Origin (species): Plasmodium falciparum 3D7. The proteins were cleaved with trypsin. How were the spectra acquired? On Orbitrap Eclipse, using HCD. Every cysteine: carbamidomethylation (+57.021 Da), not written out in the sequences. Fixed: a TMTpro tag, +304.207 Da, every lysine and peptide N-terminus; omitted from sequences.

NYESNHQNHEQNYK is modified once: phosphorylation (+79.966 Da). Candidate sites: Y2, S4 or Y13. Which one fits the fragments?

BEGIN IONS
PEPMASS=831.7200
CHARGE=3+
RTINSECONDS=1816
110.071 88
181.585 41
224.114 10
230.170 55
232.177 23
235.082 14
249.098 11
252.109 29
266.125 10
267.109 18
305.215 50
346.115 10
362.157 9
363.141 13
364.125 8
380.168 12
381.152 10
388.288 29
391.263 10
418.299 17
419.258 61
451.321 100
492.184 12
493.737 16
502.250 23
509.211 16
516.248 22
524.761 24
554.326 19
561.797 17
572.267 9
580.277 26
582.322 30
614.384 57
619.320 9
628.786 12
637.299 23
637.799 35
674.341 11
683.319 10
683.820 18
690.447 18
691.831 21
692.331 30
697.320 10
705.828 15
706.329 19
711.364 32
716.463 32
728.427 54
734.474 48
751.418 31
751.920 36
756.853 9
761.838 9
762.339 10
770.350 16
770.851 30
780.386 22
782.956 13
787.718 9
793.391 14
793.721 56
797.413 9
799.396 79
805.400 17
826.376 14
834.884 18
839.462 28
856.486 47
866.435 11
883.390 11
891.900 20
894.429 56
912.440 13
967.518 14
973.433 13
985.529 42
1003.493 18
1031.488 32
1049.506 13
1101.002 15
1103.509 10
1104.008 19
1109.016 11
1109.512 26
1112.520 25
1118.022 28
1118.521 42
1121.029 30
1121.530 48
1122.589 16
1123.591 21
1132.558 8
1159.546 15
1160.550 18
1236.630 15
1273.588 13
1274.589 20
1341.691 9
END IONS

Site assignment: S4 (NYES(+79.97)NHQNHEQNYK). The observation of b2 at 582.322, b3 at 711.364 and y11^2 at 891.900 is consistent with S4 and inconsistent with Y2. With the modification on S4 there is a fit to y2 at 614.384, y3 at 728.427 and y4 at 856.486; with it on Y13 there is not.

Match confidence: 0.99
Fragment annotation: 110.07 H immonium | 224.11 NH-CO internal | 249.10 HE-H2O internal | 252.11 NH internal | 266.13 HQ internal | 267.11 HE internal | 305.22 cleaved tag | 363.14 NHE-H2O internal | 380.17 NHQ internal | 381.15 NHE internal | 391.26 a1 | 419.26 b1 | 451.32 y1 | 509.21 QNHE internal | 516.25 b6-H3PO4^2 | 554.33 a2 | 561.80 y6^2 | 580.28 b7-H3PO4^2 | 582.32 b2 | 614.38 y2 | 637.30 b8-H3PO4^2 | 637.80 b8-H3PO4^2 M+1 | 674.34 y8-NH3^2 | 705.83 b9-H3PO4^2 | 706.33 b9-H3PO4^2 M+1 | 711.36 b3 | 728.43 y3 | 770.35 b10-H3PO4^2 | 770.85 b10-H3PO4^2 M+1 | 780.39 b4-H3PO4 | 799.40 y10-H2O^2 | 839.46 y4-NH3 | 856.49 y4 | 883.39 y11-NH3^2 | 891.90 y11^2 | 894.43 b5-H3PO4 | 967.52 y5-H2O | 985.53 y5 | 1031.49 b6-H3PO4 | 1122.59 y6 | 1123.59 y6 M+1 | 1159.55 b7-H3PO4 | 1160.55 b7-H3PO4 M+1 | 1236.63 y7 | 1273.59 b8-H3PO4